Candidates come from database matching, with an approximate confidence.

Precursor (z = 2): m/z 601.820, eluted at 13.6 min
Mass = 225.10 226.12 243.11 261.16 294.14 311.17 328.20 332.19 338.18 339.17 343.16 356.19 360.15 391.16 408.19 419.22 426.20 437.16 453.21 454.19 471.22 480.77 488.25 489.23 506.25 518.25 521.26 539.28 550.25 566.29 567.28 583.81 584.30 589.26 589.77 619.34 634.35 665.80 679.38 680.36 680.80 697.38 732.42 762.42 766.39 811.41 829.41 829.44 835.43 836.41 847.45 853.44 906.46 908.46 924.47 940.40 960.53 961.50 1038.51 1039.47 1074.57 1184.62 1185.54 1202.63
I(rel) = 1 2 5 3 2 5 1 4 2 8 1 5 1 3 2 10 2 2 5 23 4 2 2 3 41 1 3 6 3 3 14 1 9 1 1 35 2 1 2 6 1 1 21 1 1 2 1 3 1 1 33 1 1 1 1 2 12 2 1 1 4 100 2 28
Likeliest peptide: QNIDLISSANK (firm)
Elemental formula: C50H87N15O19 | Explained intensity: 65% | Backbone bonds with an ion: 9 of 10 | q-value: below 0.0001 | Protein: Uncharacterized protein (Amuc_1213, B2URF3) | Taxon: Akkermansia muciniphila | Residues whose order the peaks leave open: N10-K11
Peak assignments: {"261.16": "y2", "332.19": "y3", "419.22": "y4", "506.25": "y5", "619.34": "y6", "732.42": "y7", "847.45": "y8", "960.53": "y9", "480.77": "y9^2", "1074.57": "y10", "243.11": "b2", "356.19": "b3", "471.22": "b4", "584.30": "b5", "697.38": "b6", "488.25": "y5-H2O", "489.23": "y5-NH3", "829.44": "y8-H2O", "225.10": "b2-H2O", "338.18": "b3-H2O", "339.17": "b3-NH3", "453.21": "b4-H2O", "454.19": "b4-NH3", "566.29": "b5-H2O", "567.28": "b5-NH3", "679.38": "b6-H2O", "680.36": "b6-NH3", "853.44": "b8-H2O", "924.47": "b9-H2O", "1038.51": "b10-H2O", "328.20": "a3", "1202.63": "parent", "343.16": "NID internal"}

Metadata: Organism of origin: Akkermansia muciniphila ATCC BAA-835. Digested with trypsin. Run on timsTOF Pro.